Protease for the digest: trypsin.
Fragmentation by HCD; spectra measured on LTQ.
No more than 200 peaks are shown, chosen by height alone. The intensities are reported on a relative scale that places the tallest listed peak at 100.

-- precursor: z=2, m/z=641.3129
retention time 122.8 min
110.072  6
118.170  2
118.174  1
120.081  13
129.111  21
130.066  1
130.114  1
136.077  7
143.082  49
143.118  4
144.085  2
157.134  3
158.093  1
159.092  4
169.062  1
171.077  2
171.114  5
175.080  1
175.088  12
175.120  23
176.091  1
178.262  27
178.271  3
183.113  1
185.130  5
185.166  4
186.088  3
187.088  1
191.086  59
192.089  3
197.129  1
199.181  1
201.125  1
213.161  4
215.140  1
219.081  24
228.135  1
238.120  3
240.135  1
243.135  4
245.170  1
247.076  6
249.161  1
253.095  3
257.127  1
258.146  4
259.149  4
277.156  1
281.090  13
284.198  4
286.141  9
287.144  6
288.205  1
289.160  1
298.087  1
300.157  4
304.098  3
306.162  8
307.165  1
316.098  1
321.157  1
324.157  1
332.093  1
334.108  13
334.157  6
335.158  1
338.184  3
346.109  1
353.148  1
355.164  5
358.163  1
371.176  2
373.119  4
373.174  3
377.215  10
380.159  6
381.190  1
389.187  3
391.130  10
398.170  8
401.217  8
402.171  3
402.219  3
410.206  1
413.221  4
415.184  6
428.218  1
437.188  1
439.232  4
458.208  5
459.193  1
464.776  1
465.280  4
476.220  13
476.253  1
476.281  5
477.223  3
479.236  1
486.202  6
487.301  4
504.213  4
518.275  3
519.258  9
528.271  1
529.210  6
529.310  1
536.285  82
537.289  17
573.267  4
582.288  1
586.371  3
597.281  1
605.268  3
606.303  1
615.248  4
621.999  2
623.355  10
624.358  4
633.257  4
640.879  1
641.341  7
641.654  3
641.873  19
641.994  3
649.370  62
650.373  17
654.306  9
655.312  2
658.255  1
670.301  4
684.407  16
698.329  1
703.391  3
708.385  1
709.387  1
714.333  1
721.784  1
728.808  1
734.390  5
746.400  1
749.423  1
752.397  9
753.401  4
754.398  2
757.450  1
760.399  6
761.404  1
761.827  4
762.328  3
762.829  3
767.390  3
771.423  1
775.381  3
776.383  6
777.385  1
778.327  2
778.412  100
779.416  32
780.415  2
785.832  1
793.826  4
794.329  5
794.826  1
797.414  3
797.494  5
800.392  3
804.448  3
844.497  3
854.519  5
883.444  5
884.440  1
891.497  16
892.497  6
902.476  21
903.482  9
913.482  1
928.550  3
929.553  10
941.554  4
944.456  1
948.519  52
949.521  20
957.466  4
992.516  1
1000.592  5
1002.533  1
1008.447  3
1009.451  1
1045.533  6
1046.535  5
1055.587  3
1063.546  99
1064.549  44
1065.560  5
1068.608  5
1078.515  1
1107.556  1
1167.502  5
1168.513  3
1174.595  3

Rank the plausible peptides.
{"SMDGLELPTYR": "99%"}

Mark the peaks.
175.120 y1
338.184 y2
439.232 y3
536.285 y4
649.370 y5
778.412 y6
891.497 y7
948.519 y8
1063.546 y9
219.081 b2
334.108 b3
391.130 b4
504.213 b5
633.257 b6
158.093 y1-NH3
321.157 y2-NH3
518.275 y4-H2O
519.258 y4-NH3
760.399 y6-H2O
1045.533 y9-H2O
316.098 b3-H2O
373.119 b4-H2O
486.202 b5-H2O
615.248 b6-H2O
191.086 a2
476.220 a5
143.118 internal-GL-CO
171.114 internal-GL
215.140 internal-LE-CO
243.135 internal-LE
247.076 internal-MD
286.141 internal-DGL
300.157 internal-GLE
304.098 internal-MDG
415.184 internal-DGLE
136.077 Imm-Y
192.089 a2 isotope
477.223 a5 isotope
537.289 y4 isotope
650.373 y5 isotope
761.404 y6-H2O isotope
779.416 y6 isotope
780.415 y6 2nd isotope
892.497 y7 isotope
949.521 y8 isotope
1046.535 y9-H2O isotope
1064.549 y9 isotope
1065.560 y9 2nd isotope

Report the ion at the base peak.
m/z 778.412, ion y6, the last 6 residues (ELPTYR), charge 1+.

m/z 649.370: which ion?
m/z 649.370 is assigned as y5, that is, the last 5 residues (LPTYR), charge 1+.

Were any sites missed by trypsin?
Missed cleavages: none.

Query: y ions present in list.
y1, y2, y3, y4, y5, y6, y7, y8 and y9.